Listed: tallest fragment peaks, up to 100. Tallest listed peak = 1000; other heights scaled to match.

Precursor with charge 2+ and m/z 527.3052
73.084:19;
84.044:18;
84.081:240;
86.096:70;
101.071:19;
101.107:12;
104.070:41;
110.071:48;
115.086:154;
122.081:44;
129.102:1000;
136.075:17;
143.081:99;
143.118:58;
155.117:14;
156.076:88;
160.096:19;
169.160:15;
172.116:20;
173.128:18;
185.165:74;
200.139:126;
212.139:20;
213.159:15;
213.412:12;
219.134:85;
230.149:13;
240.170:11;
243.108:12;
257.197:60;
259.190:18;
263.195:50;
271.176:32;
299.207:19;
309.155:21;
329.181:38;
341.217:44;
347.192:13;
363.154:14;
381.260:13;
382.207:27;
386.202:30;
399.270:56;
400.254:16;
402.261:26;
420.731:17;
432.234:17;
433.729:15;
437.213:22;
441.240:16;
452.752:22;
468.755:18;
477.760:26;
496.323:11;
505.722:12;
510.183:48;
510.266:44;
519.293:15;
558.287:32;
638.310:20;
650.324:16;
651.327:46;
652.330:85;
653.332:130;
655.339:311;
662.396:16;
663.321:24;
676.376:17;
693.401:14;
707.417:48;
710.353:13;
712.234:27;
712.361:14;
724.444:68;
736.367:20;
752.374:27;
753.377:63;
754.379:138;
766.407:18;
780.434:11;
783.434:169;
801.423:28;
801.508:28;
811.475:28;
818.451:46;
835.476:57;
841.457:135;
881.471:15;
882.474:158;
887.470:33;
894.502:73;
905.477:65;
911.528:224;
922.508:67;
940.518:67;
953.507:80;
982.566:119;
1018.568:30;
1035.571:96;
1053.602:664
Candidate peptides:
  AAKKPPNQSL - 99%
Modifications: none
Theoretical neutral mass: 1052.5978 Da
Precursor mass error: -1.9 ppm
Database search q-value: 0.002
From protein: Mitotic deacetylase-associated SANT domain protein (MIDEAS, Q6PJG2)
Protein's organism: Homo sapiens
Precursor neutral mass: 1052.596 Da
Stretches of unproven order: P6-N7
Ions assigned: {"prec": 1053.602, "y6": 655.339, "K-NH3 immonium": 84.081, "y8": 911.528, "y7": 783.434, "a2": 115.086, "y9": 982.566, "b2": 143.081, "y2": 219.134, "y8-NH3": 894.502, "L/I immonium": 86.096, "b9": 922.508, "b9-NH3": 905.477, "b8": 835.476, "b4": 399.270, "b7": 707.417, "b8-NH3": 818.451, "y3-H2O": 329.181, "y5": 558.287, "b3": 271.176, "internal PPNQ": 437.213, "b9-H2O²⁺": 452.752, "internal PPN": 309.155, "y6-NH3": 638.310, "Q immonium": 101.071, "Q-NH3 immonium": 84.044, "y7-NH3": 766.407, "y3": 347.192, "b4-H2O": 381.260, "K immonium": 101.107, "b5": 496.323}

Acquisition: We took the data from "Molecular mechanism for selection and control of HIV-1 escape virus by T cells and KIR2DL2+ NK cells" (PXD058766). Species in the dataset: Homo sapiens and Human immunodeficiency virus 1. Sample details: strain: CD4.221-C*12:02; material: B lymphoblastoid cells; treatment: HIV-1 NL4-3 infection; genotype: virus wild type; time: 3 days post infection; extract: HLA class I peptides (W6/32 immunoprecipitation); fraction: even fraction pool. Protease digestion: not performed. Analysis was carried out on Q Exactive HF.